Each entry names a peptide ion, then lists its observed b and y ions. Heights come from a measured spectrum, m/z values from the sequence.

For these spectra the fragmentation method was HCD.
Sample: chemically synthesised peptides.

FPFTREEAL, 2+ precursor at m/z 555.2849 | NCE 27
<peaks>
132.102 = 10.0 (y1)
203.139 = 7.0 (y2)
245.128 = 16.0 (b2)
454.219 = 8.0 (b7^2+)
481.751 = 100.0 (y8^2+)
489.738 = 11.0 (b8^2+)
617.325 = 4.0 (y5)
718.373 = 18.0 (y6)
865.441 = 56.0 (y7)
907.431 = 5.0 (b7)
962.494 = 28.0 (y8)
978.468 = 6.0 (b8)
</peaks>

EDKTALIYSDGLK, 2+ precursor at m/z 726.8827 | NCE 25
<peaks>
147.113 = 14.0 (y1)
245.077 = 5.3 (b2)
317.218 = 47.4 (y3)
373.172 = 28.1 (b3)
432.245 = 7.0 (y4)
474.219 = 33.3 (b4)
519.277 = 26.3 (y5)
545.257 = 24.6 (b5)
604.848 = 93.0 (y11^2+)
658.341 = 28.1 (b6)
662.361 = 49.1 (y12^2+)
682.341 = 100.0 (y6)
771.425 = 28.1 (b7)
795.425 = 93.0 (y7)
908.509 = 75.4 (y8)
934.488 = 8.8 (b8)
979.546 = 91.2 (y9)
1080.594 = 96.5 (y10)
1136.547 = 17.5 (b10)
1193.568 = 3.5 (b11)
1208.688 = 1.8 (y11)
1306.652 = 8.8 (b12)
</peaks>

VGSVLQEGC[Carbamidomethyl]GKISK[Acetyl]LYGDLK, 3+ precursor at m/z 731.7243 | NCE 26
<peaks>
147.113 = 5.0 (y1)
157.097 = 12.0 (b2)
244.129 = 21.0 (b3)
260.197 = 24.0 (y2)
343.198 = 7.0 (b4)
375.224 = 1.0 (y3)
432.245 = 7.0 (y4)
456.282 = 7.0 (b5)
584.340 = 4.0 (b6)
595.309 = 12.0 (y5)
632.369 = 6.0 (y11^2+)
708.393 = 9.0 (y6)
712.384 = 5.0 (y12^2+)
713.383 = 3.0 (b7)
740.895 = 35.0 (y13^2+)
805.416 = 45.0 (y14^2+)
869.446 = 61.0 (y15^2+)
878.498 = 5.0 (y7)
925.988 = 100.0 (y16^2+)
965.530 = 18.0 (y8)
967.488 = 5.0 (b18^2+)
975.522 = 17.0 (y17^2+)
1019.038 = 21.0 (y18^2+)
1047.549 = 50.0 (y19^2+)
1078.614 = 9.0 (y9)
1115.551 = 1.0 (b11)
1263.731 = 2.0 (y11)
1480.783 = 3.0 (y13)
</peaks>

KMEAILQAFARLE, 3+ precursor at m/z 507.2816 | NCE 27
<peaks>
148.060 = 7.0 (y1)
260.143 = 1.0 (b2)
261.145 = 4.0 (y2)
287.157 = 1.0 (b5^2+)
318.179 = 27.0 (y5^2+)
343.699 = 21.0 (b6^2+)
353.698 = 7.0 (y6^2+)
389.185 = 4.0 (b3)
407.728 = 16.0 (b7^2+)
417.246 = 11.0 (y3)
417.727 = 7.0 (y7^2+)
443.247 = 10.0 (b8^2+)
460.222 = 12.0 (b4)
474.269 = 4.0 (y8^2+)
488.283 = 57.0 (y4)
573.307 = 100.0 (b5)
630.350 = 4.0 (b11^2+)
630.851 = 2.0 (y11^2+)
635.351 = 74.0 (y5)
686.391 = 48.0 (b6)
686.892 = 2.0 (b12^2+)
706.388 = 82.0 (y6)
814.449 = 16.0 (b7)
834.447 = 17.0 (y7)
885.486 = 11.0 (b8)
</peaks>

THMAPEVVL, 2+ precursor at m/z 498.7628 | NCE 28
<peaks>
132.102 = 17.0 (y1)
231.170 = 24.0 (y2)
239.114 = 5.0 (b2)
269.626 = 1.0 (b5^2+)
334.147 = 4.0 (b6^2+)
370.154 = 8.0 (b3)
383.681 = 7.0 (b7^2+)
441.191 = 28.0 (b4)
538.244 = 1.0 (b5)
667.287 = 49.0 (b6)
766.355 = 100.0 (b7)
865.424 = 17.0 (b8)
</peaks>

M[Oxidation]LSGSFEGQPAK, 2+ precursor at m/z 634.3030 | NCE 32
<peaks>
147.113 = 21.0 (y1)
218.150 = 8.0 (y2)
261.127 = 57.0 (b2)
315.203 = 92.0 (y3)
348.159 = 16.0 (b3)
443.261 = 2.0 (y4)
500.283 = 26.0 (y5)
629.325 = 17.0 (y6)
776.394 = 17.0 (y7)
863.426 = 13.0 (y8)
920.447 = 45.0 (y9)
953.403 = 1.0 (b9)
1007.479 = 100.0 (y10)
1121.493 = 11.0 (b11)
</peaks>

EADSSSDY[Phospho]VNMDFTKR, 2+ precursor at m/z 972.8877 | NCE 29
<peaks>
175.119 = 41.0 (y1)
201.087 = 9.0 (b2)
303.214 = 17.0 (y2)
316.114 = 13.0 (b3)
403.146 = 11.0 (b4)
404.262 = 29.0 (y3)
490.178 = 6.0 (b5)
551.330 = 63.0 (y4)
627.273 = 10.0 (y9^2+)
666.357 = 50.0 (y5)
684.786 = 9.0 (y10^2+)
692.237 = 10.0 (b7)
728.302 = 30.0 (y11^2+)
771.818 = 27.0 (y12^2+)
797.397 = 39.0 (y6)
815.334 = 36.0 (y13^2+)
872.848 = 26.0 (y14^2+)
908.366 = 10.0 (y15^2+)
911.440 = 100.0 (y7)
935.267 = 6.0 (b8)
1010.509 = 67.0 (y8)
1034.335 = 7.0 (b9)
1253.538 = 27.0 (y9)
1368.565 = 22.0 (y10)
1455.597 = 25.0 (y11)
1542.629 = 10.0 (y12)
</peaks>

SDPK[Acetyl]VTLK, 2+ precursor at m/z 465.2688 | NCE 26
<peaks>
147.113 = 3.0 (y1)
203.066 = 14.0 (b2)
361.245 = 2.0 (y3)
364.239 = 100.0 (y6^2+)
421.753 = 3.0 (y7^2+)
460.313 = 3.0 (y4)
630.419 = 3.0 (y5)
727.471 = 39.0 (y6)
</peaks>

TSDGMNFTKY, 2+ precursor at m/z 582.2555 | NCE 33
<peaks>
182.081 = 34.0 (y1)
189.087 = 72.0 (b2)
304.114 = 8.0 (b3)
310.176 = 70.0 (y2)
361.135 = 10.0 (b4)
402.191 = 2.0 (y6^2+)
411.224 = 45.0 (y3)
492.176 = 4.0 (b5)
558.292 = 29.0 (y4)
606.219 = 5.0 (b6)
672.335 = 41.0 (y5)
753.287 = 10.0 (b7)
803.376 = 14.0 (y6)
854.335 = 3.0 (b8)
860.397 = 65.0 (y7)
975.424 = 100.0 (y8)
1062.456 = 36.0 (y9)
</peaks>

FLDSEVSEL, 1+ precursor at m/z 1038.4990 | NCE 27
<peaks>
261.160 = 30.0 (b2)
376.187 = 65.0 (b3)
463.219 = 30.0 (b4)
592.261 = 100.0 (b5)
691.330 = 63.0 (b6)
778.362 = 19.0 (b7)
907.404 = 15.0 (b8)
</peaks>

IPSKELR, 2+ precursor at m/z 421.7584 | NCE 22
<peaks>
211.144 = 4.0 (b2)
288.203 = 2.0 (y2)
316.690 = 5.0 (y5^2+)
365.216 = 100.0 (y6^2+)
545.341 = 3.0 (y4)
632.373 = 17.0 (y5)
729.425 = 17.0 (y6)
</peaks>

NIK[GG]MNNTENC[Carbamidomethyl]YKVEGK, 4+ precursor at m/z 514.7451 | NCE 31
<peaks>
147.113 = 31.0 (y1)
204.134 = 91.0 (y2)
228.134 = 40.0 (b2)
235.640 = 4.0 (b3^2+)
333.177 = 42.0 (y3)
409.861 = 5.0 (y10^3+)
432.245 = 35.0 (y4)
442.221 = 28.0 (y7^2+)
470.272 = 16.0 (b3)
499.242 = 72.0 (y8^2+)
560.340 = 29.0 (y5)
563.763 = 95.0 (y9^2+)
587.269 = 11.0 (b9^2+)
601.313 = 7.0 (b4)
610.282 = 100.0 (y14^3+)
614.287 = 93.0 (y10^2+)
637.289 = 5.0 (b15^3+)
647.977 = 10.0 (y15^3+)
671.309 = 36.0 (y11^2+)
715.356 = 14.0 (b5)
723.404 = 34.0 (y6)
728.330 = 52.0 (y12^2+)
793.851 = 26.0 (y13^2+)
997.477 = 24.0 (y8)
1126.520 = 12.0 (y9)
</peaks>

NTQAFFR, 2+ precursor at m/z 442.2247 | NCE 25
<peaks>
175.119 = 10.0 (y1)
216.098 = 27.0 (b2)
322.187 = 18.0 (y2)
334.679 = 4.0 (y5^2+)
344.156 = 5.0 (b3)
385.203 = 12.0 (y6^2+)
415.194 = 5.0 (b4)
469.256 = 36.0 (y3)
540.293 = 95.0 (y4)
668.352 = 100.0 (y5)
769.399 = 7.0 (y6)
</peaks>